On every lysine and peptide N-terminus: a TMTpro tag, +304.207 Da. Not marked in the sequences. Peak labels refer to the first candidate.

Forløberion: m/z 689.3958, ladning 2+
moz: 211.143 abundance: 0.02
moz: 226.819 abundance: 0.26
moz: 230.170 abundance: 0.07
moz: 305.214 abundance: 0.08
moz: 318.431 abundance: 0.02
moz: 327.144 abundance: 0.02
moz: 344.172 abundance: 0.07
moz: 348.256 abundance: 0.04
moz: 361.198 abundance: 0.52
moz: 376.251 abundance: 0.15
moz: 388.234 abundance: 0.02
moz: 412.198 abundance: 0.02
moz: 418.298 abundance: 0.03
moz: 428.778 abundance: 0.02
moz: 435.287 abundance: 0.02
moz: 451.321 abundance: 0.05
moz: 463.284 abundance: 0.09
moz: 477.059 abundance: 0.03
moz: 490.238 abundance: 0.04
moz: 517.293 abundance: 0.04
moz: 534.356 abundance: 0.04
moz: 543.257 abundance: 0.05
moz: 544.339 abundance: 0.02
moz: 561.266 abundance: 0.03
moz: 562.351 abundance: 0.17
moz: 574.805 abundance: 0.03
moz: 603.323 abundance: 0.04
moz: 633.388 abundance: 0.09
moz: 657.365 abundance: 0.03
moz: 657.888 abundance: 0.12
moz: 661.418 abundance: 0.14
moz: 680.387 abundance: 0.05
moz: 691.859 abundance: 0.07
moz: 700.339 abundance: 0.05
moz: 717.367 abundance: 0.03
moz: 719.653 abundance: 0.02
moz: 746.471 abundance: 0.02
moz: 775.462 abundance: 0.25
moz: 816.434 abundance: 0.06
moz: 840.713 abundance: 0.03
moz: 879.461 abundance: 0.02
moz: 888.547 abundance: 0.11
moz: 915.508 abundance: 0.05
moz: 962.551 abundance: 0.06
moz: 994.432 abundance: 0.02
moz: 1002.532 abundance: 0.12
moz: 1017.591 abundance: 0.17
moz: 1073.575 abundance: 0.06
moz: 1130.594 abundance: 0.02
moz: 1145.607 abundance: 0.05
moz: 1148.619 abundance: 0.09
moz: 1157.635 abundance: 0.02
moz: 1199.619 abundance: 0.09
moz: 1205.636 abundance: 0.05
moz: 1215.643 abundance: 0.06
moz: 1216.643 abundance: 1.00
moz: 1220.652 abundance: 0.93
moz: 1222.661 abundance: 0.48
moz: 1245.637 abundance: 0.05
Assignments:
361.198	y2 +WR
490.238	y3 +E
603.323	y4 +I
717.367	y5 +N
816.434	y6 +V
915.508	y7 +V
1002.532	y8 +S
376.251	b1 +A
463.284	b2 +S
562.351	b3 +V
661.418	b4 +V
775.462	b5 +N
888.547	b6 +I
1017.591	b7 +E
344.172	y2-NH3
700.339	y5-NH3
544.339	b3-H2O
348.256	a1
435.287	a2
534.356	a3
680.387	p-H2O^2
543.257	internal-NIEW
305.214	cleaved tag
Best match: ASVVNIEWR
Posterior probability: 99%
Modifications: only the fixed ones
Molecular formula: C56[13C]7H101N15[15N]2O17
Precursor error: +2.4 ppm
Intensity explained: 37%
Bond coverage: 7 of 8
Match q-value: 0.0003
Species: Bdellovibrio bacteriovorus
Neutral mass: 1376.777 Da
Order taken from the database: W8-R9

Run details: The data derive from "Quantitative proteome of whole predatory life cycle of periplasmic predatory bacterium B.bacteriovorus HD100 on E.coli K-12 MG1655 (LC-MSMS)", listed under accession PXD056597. Taxon: Bdellovibrio bacteriovorus HD100. Conditions of this sample: strain: HD100 and K-12 MG1655; material: cell pellet; genotype: wild type; medium: Ca/HEPES buffer. Protease: trypsin. Note that the instrument was Orbitrap Fusion Lumos.